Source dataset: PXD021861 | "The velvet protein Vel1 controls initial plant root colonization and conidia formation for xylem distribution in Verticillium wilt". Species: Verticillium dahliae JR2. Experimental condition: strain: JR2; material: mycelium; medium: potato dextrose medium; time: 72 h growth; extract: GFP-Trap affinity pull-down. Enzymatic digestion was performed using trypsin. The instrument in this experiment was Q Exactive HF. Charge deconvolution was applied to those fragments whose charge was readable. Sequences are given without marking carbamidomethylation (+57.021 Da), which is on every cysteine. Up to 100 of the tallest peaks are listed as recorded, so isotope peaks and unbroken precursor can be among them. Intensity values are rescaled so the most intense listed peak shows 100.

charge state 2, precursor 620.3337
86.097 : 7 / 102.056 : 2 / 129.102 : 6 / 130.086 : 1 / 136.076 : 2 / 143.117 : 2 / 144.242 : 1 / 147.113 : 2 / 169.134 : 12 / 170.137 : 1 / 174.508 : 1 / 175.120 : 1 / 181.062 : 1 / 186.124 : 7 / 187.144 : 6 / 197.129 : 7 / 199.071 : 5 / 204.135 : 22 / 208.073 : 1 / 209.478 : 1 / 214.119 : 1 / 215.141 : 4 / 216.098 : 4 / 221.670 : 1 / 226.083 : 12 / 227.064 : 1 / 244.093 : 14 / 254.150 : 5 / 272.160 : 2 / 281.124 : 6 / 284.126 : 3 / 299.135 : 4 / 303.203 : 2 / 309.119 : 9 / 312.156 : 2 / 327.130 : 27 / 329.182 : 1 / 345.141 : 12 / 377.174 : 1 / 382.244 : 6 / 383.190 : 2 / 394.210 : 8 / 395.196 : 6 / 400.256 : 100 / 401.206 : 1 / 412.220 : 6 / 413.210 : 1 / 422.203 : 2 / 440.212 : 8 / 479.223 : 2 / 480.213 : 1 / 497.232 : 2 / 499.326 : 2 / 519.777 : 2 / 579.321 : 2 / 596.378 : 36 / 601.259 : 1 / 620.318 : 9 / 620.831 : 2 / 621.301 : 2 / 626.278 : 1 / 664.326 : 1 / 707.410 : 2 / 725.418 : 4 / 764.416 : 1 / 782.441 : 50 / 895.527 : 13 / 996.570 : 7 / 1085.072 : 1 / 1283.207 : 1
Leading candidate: ENTLGEPVPVGK
Confidence: 99%
Molecular formula: C54H90N14O19
Theoretical neutral mass: 1238.6507 Da
Mass error: +1.8 ppm
Bond coverage: 10 of 11
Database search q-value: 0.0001
Fragment annotation:
imm L/I: 86.097
a1: 102.056
y1-18: 129.102
y1-17: 130.086
y1: 147.113
internal PV-28: 169.134
internal PV-28 isotope: 170.137
y2-18: 186.124
internal TL-28: 187.144
internal PV: 197.129
y2: 204.135
internal TL: 215.141
a2: 216.098
b2-18: 226.083
b2-17: 227.064
b2: 244.093
internal PVG: 254.150
internal TLG: 272.160
internal GEP: 284.126
y3: 303.203
b3-18: 327.130
internal NTL: 329.182
b3: 345.141
y4-18: 382.244
internal GEPV: 383.190
y4: 400.256
internal TLGE: 401.206
b4-18: 440.212
b5-18: 497.232
y5: 499.326
y6: 596.378
b6-18: 626.278
y7-18: 707.410
y7: 725.418
y8: 782.441
y9: 895.527
y10: 996.570